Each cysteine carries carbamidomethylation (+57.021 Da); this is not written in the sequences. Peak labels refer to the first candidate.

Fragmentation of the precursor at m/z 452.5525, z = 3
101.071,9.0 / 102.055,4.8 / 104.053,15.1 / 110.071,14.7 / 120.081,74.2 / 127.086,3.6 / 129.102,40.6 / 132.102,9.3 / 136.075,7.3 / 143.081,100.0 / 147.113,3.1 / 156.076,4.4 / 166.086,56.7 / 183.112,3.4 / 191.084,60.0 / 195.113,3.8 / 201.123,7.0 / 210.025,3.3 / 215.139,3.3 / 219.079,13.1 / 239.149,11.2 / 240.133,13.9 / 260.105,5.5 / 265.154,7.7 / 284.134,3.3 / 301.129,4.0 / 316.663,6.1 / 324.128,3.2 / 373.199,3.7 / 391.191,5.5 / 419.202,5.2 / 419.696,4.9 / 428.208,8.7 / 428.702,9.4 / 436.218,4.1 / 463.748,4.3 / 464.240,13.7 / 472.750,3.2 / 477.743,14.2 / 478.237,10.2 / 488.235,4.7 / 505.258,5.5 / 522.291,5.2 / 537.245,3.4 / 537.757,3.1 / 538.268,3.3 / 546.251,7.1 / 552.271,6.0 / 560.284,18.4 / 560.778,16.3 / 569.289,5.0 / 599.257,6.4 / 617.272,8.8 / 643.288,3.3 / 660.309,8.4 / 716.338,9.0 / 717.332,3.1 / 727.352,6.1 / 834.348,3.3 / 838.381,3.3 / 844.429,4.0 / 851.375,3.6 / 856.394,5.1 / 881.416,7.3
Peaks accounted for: y1 166.09 | y2 265.15 | y4 522.29 | y8 881.42 | y9²⁺ 505.26 | y10²⁺ 569.29 | b2 219.08 | b10²⁺ 546.25 | y10-H2O²⁺ 560.28 | y10-NH3²⁺ 560.78 | b10-H2O²⁺ 537.25 | a2 191.08 | MQ internal 260.11 | imm Q 101.07 | imm E 102.06 | imm M 104.05 | imm F 120.08
Call: SMQKGGNMKEVF
P(correct): 99%
PTMs: none
Chemical formula: C57H94N16O18S2
Theoretical neutral mass: 1354.6373 Da
Error: -1.2 ppm
Intensity explained: 43%
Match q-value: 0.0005
Protein match: Creatine kinase B-type (CKB, P12277)
Location: 239-250
Protein's organism: Homo sapiens
Termini: one end was not made by the enzyme
Order taken from the database: S1-M2, G5-M8, K9-E10

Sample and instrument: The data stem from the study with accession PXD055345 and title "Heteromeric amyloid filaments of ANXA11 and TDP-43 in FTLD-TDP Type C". The specimen is from Homo sapiens. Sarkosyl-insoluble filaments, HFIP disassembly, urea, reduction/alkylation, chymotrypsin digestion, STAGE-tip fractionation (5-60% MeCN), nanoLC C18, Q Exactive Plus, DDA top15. Sample details: material: prefrontal cortex, sarkosyl-insoluble filament extract; clinical group: FTLD-TDP type C; extract: sarkosyl-insoluble, chymotrypsin digest; fraction: 2. The protease here was chymotrypsin. Fragmentation by HCD; spectra measured on Q Exactive Plus.